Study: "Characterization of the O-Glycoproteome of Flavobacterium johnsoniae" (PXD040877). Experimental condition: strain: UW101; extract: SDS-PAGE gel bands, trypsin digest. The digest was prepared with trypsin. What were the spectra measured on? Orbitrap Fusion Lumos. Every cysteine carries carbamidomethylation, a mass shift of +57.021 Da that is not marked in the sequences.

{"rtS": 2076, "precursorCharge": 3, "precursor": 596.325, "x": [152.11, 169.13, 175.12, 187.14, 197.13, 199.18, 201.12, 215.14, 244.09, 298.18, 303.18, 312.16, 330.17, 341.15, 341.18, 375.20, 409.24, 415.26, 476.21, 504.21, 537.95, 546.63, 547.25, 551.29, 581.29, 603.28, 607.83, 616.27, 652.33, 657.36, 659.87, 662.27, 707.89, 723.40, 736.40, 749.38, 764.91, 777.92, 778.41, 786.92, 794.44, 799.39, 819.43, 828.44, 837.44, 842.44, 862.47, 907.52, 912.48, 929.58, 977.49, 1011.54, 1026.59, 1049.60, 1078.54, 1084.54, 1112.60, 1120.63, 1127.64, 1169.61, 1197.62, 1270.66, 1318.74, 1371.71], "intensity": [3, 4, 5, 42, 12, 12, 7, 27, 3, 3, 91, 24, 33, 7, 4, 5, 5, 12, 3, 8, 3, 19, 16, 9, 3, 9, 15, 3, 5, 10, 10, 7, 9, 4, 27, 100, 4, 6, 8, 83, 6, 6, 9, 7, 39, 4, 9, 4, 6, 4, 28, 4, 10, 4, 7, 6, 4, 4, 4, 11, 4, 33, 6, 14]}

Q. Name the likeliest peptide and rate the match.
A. ITTGTVLGIIRN(deam)EDQR
Confidence: confident
Competing matches: none

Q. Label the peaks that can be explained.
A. y2 at 303.18, y14^2 at 786.92, a2 at 187.14, y15^2 at 837.44, y13^2 at 736.40, b2 at 215.14, y4 at 547.25, y10^2 at 607.83, b2-H2O at 197.13, y11^2 at 657.36, y9^2 at 551.29, y12^2 at 707.89, y14-NH3^2 at 778.41, TV internal at 201.12, y5 at 662.27, y15-H2O^2 at 828.44, y9-NH3 at 1084.54, y14-H2O^2 at 777.92, y1 at 175.12, y10-NH3 at 1197.62, DQ internal at 244.09, b3-H2O at 298.18

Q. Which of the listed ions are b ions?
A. b2.

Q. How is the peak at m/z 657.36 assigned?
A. m/z 657.36 = y11^2; the last 11 residues (VLGIIRNEDQR), charge 2+.

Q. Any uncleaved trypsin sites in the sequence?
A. Missed after R11; count 1.